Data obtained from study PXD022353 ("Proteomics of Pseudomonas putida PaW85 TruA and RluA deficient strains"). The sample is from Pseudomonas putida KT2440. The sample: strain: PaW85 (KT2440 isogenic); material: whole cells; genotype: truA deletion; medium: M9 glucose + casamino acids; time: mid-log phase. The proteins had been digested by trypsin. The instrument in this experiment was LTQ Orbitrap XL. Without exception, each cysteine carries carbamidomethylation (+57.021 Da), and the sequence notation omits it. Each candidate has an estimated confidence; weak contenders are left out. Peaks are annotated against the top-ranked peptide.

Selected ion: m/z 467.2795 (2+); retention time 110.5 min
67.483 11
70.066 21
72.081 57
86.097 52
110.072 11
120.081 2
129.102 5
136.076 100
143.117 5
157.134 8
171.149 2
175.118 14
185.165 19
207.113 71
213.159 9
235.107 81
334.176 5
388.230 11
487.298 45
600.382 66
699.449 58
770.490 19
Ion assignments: imm(V) at 72.08 | imm(L/I) at 86.10 | imm(Y) at 136.08 | y1 at 175.12 | internal VL-CO at 185.17 | a2 at 207.11 | internal VL at 213.16 | b2 at 235.11 | b3 at 334.18 | y3 at 388.23 | y4 at 487.30 | y5 at 600.38 | y6 at 699.45 | y7 at 770.49
Candidate sequences:
1. YAVLVNVR | 99%
Calculated mass: 932.5444 Da
Mass error: +0.1 ppm
Bond coverage: 6 of 7
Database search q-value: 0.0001
Protein: D-2-hydroxyglutarate dehydrogenase (ydiJ, Q88EH0)
Protein positions: 282-289
Protein's organism: Pseudomonas putida
Measured neutral mass: 932.544 Da